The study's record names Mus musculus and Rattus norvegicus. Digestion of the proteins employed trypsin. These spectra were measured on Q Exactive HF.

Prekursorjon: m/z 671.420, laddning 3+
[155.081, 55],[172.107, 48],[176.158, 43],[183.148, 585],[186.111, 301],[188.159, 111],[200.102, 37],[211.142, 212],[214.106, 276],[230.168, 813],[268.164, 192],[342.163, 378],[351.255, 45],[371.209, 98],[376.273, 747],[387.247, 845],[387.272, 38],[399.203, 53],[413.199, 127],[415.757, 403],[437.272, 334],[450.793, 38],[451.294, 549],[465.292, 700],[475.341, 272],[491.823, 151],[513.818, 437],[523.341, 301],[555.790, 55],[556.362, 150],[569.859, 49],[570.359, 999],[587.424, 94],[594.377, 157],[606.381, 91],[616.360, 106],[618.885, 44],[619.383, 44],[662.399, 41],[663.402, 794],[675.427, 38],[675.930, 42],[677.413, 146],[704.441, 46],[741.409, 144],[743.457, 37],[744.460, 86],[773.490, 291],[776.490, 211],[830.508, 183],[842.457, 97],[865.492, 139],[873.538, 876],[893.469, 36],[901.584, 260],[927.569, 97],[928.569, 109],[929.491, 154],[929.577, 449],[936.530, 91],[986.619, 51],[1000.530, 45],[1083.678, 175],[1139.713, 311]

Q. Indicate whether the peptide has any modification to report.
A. Yes. Reportable: a TMT 6/10/11-plex tag on the N-terminus, a TMT 6/10/11-plex tag on K1 and a TMT 6/10/11-plex tag on K13.

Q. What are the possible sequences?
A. [TMT6plex]-K[TMT6plex]ADGVPLPIGMVK[TMT6plex]
Reliability: confident, 99%

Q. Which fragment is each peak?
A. 183.148: int PL-CO | 211.142: int PL | 230.168: whole tag | 268.164: int PIG | 376.273: y1 | 387.247: b3++ | 399.203: int PIGM | 415.757: b4++ | 437.272: y6++ | 465.292: b5++ | 475.341: y2 | 513.818: b6++ | 570.359: b7++ | 587.424: b1 | 606.381: y3 | 618.885: b8++ | 619.383: b8++ 13C | 663.402: y4 | 675.427: b9++ | 675.930: b9++ 13C | 773.490: b3 | 776.490: y5 | 830.508: b4 | 873.538: y6 | 901.584: a5 | 929.577: b5 | 986.619: y7 | 1083.678: y8 | 1139.713: b7

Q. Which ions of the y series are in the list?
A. y1, y2, y3, y4, y5, y6, y7 and y8.